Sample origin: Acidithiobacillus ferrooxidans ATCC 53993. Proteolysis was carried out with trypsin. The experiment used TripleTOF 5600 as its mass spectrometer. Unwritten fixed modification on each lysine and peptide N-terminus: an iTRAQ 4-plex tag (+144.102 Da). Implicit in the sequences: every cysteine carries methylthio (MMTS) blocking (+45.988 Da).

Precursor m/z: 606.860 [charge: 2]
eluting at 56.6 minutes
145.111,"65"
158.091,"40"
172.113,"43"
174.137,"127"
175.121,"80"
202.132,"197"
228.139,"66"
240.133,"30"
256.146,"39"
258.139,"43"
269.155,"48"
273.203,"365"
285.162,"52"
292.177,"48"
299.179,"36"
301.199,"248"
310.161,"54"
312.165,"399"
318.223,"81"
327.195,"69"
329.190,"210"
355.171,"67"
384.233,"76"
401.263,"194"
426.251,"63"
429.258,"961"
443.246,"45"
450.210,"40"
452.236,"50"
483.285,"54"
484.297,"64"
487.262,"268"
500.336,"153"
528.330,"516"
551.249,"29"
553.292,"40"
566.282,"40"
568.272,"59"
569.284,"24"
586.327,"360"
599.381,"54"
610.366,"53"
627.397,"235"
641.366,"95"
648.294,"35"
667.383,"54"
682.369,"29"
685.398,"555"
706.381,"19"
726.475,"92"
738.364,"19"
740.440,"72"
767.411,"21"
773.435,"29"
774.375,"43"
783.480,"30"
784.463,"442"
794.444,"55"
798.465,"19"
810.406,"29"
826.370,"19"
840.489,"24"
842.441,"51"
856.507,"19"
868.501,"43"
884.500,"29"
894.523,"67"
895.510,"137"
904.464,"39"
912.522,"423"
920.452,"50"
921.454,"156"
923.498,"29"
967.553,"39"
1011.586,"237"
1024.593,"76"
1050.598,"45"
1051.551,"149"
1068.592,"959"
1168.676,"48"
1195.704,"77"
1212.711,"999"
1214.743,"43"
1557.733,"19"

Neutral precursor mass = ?
1211.705 Da, found by subtracting 1.00728 from the m/z and multiplying the difference by 2.

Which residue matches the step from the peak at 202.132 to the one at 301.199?
With a residue mass of 99.068, valine (V) matches the gap of 99.067.

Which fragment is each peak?
175.121 = y1+ | 329.190 = y3+ | 487.262 = y5+ | 586.327 = y6+ | 685.398 = y7+ | 784.463 = y8+ | 912.522 = y9+ | 1011.586 = y10+ | 202.132 = b1+ | 301.199 = b2+ | 429.258 = b3+ | 528.330 = b4+ | 627.397 = b5+ | 726.475 = b6+ | 783.480 = b7+ | 158.091 = y1-NH3+ | 312.165 = y3-NH3+ | 667.383 = y7-H2O+ | 894.523 = y9-H2O+ | 895.510 = y9-NH3+ | 610.366 = b5-NH3+ | 174.137 = a1+ | 273.203 = a2+ | 401.263 = a3+ | 1212.711 = p+ | 145.111 = tag ion

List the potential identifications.
GVQVVVGTPGR
Match probability: 99%

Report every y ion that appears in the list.
y1, y3, y5, y6, y7, y8, y9 and y10.